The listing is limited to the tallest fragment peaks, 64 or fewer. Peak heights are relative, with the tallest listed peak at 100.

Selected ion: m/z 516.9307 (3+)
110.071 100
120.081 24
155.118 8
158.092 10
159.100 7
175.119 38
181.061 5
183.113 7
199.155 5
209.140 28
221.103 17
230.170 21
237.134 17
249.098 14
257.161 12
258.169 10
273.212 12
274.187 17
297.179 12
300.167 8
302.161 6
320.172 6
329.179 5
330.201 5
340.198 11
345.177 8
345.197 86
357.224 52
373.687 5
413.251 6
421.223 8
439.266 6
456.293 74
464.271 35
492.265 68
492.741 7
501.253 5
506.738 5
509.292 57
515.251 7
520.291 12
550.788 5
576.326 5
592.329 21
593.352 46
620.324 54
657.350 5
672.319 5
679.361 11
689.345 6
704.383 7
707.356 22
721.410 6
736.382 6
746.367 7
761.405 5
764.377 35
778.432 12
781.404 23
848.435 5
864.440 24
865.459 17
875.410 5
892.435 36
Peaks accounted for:
175.12	y1+ +R
274.19	y2+ +V
421.22	y3+ +M[Oxidation]
520.29	y4+ +V
657.35	y5+ +H
329.18	y5++
345.20	b1+ +[TMT6plex]-D
492.27	b2+ +F
620.32	b3+ +Q
707.36	b4+ +S
764.38	b5+ +G
892.44	b6+ +Q
515.25	b7++ +H
158.09	y1-NH3+
257.16	y2-NH3+
357.22	y3-CH4SO+
456.29	y4-CH4SO+
593.35	y5-CH4SO+
297.18	y5-CH4SO++
721.41	y6-CH4SO+
778.43	y7-CH4SO+
865.46	y8-CH4SO+
689.35	b4-H2O+
746.37	b5-H2O+
875.41	b6-NH3+
506.74	b7-NH3++
464.27	a2+
592.33	a3+
679.36	a4+
736.38	a5+
864.44	a6+
209.14	internal HV-CO
237.13	internal HV
110.07	immonium H
120.08	immonium F
230.17	whole tag
Possible peptides:
1. [TMT6plex]-DFQSGQHVM[Oxidation]VR (confidence 99%)
Theoretical neutral mass: 1547.7718 Da
Intensity explained: 78%
Bond coverage: 10 of 10
Source protein: Vesicle-fusing ATPase (Nsf, P46460)
Residues: 28-38
Organism: Mus musculus
Neutral mass: 1547.770 Da
Order taken from the database: none

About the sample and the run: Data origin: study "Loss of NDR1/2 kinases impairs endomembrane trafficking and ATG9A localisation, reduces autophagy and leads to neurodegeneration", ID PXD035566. The material is from Mus musculus. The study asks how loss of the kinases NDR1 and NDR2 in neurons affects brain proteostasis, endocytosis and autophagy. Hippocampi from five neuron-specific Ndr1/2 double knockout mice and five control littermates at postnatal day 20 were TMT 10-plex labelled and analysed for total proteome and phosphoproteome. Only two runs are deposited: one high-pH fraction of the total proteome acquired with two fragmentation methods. Sample conditions: strain: C57BL/6J background; material: hippocampus; time: postnatal day 20; extract: total proteome (phospho-enrichment flow-through), high-pH reversed-phase fraction; tmt mix: 5 control and 5 Ndr1/2 double knockout hippocampi; fraction: high-pH fraction 4. Cleavage enzyme: trypsin. The peptide ions were fragmented by HCD; the mass spectrometer was Orbitrap Eclipse.